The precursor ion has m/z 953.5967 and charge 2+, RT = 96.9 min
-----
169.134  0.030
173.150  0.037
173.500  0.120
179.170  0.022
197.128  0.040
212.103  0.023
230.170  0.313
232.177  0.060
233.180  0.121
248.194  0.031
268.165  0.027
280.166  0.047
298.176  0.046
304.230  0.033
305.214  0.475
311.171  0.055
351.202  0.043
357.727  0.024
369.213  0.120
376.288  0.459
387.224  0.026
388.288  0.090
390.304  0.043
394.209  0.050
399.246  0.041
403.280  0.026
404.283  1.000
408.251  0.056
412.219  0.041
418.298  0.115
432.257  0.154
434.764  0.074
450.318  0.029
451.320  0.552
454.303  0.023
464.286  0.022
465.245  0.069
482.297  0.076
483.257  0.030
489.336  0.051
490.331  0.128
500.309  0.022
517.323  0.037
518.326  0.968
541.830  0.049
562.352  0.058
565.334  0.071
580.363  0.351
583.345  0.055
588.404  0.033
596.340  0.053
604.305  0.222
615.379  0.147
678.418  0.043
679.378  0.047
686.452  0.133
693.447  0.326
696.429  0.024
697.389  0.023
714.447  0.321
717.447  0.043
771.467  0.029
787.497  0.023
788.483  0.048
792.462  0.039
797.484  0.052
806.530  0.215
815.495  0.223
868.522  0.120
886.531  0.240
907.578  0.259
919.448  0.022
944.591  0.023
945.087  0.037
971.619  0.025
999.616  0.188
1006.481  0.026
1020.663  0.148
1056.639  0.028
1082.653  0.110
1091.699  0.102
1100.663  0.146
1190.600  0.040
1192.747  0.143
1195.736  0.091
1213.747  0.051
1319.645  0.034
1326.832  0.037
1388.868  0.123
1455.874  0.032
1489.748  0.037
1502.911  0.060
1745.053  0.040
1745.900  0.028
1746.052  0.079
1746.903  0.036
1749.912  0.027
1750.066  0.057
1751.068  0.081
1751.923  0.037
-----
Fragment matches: 451.320 y1 +K[+304.2071], 580.363 y2 +E, 693.447 y3 +L, 806.530 y4 +L, 907.578 y5 +T, 1020.663 y6 +L, 1091.699 y7 +A, 1192.747 y8 +T, 1388.868 y10 +PV, 1502.911 y11 +N, 404.283 b1 +[+304.2071]-V, 518.326 b2 +N, 615.379 b3 +P, 714.447 b4 +V, 815.495 b5 +T, 886.531 b6 +A, 999.616 b7 +L, 1100.663 b8 +T, 1213.747 b9 +L, 1326.832 b10 +L, 1455.874 b11 +E, 562.352 y2-H2O, 797.484 b5-H2O, 868.522 b6-H2O, 1082.653 b8-H2O, 1195.736 b9-H2O, 376.288 a1, 490.331 a2, 686.452 a4, 787.497 a5, 971.619 a7, 944.591 p-H2O 2+, 945.087 p-NH3 2+, 169.134 int. PV-CO, 197.128 int. PV, 212.103 int. NP, 280.166 int. PVT-H2O, 298.176 int. PVT, 311.171 int. NPV, 369.213 int. PVTA, 387.224 int. TALT, 412.219 int. NPVT, 482.297 int. PVTAL, 583.345 int. PVTALT, 305.214 cleaved tag
Assignment: [+304.2071]-VNPVTALTLLEK[+304.2071]
Match probability: 99%
Theoretical neutral mass: 1905.1796 Da; Intensity explained: 72%; Cleavages seen: 11 of 11; Neutral mass: 1905.179 Da; Stretches of unproven order: none
Further peaks fit a co-eluting peptide: [+304.2071]-LAVEALSSLDGDLSGR, charge 2, m/z 954.02; its peaks: 432.257 y4, 489.336 b2, 588.404 b3, 604.305 y6, 717.447 b4, 788.483 b5, 919.448 y9, 1006.481 y10, 1190.600 y12, 1319.645 y13, 1489.748 y15

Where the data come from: The material is from Rattus norvegicus. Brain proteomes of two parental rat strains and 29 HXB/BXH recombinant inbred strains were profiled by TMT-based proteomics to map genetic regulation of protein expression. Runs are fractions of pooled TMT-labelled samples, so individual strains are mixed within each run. Conditions of this sample: material: whole brain. Peptides were produced with trypsin as the protease. Instrument used: Orbitrap Fusion. Fragmentation used: HCD.